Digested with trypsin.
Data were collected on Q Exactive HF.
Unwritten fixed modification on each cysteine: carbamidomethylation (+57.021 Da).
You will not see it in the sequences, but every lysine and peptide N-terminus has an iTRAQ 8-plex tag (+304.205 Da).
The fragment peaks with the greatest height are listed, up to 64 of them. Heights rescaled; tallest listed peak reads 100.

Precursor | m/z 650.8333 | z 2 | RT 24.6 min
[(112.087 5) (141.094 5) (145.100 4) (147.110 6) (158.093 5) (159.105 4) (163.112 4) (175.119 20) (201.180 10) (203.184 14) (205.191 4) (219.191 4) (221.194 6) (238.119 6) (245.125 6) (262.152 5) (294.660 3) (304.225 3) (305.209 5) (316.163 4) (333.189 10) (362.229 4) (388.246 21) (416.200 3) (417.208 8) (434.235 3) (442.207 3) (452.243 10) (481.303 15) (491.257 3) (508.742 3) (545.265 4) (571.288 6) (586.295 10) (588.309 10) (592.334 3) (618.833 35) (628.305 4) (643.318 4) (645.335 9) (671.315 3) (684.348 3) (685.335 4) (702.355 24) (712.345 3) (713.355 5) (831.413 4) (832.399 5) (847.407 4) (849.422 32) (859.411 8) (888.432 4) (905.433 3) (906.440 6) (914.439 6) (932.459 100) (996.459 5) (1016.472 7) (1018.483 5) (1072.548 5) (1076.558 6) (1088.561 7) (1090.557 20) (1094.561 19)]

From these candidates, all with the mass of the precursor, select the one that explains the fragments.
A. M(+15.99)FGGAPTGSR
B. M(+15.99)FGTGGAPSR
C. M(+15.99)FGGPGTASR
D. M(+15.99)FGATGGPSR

C, M(+15.99)FGGPGTASR. b and y ions with a match: 9 for A, 6 for B, 12 for C and 6 for D.

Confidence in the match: firm, 99%
Marked peaks:
175.119: y1
262.152: y2
333.189: y3
434.235: y4
491.257: y5
588.309: y6
294.660: y6++
645.335: y7
702.355: y8
849.422: y9
452.243: b1
713.355: b4
158.093: y1-NH3
245.125: y2-NH3
316.163: y3-NH3
417.208: y4-NH3
571.288: y6-NH3
628.305: y7-NH3
684.348: y8-H2O
685.335: y8-NH3
831.413: y9-H2O
832.399: y9-NH3
618.833: precursor-CH4SO++
112.087: immonium R-NH3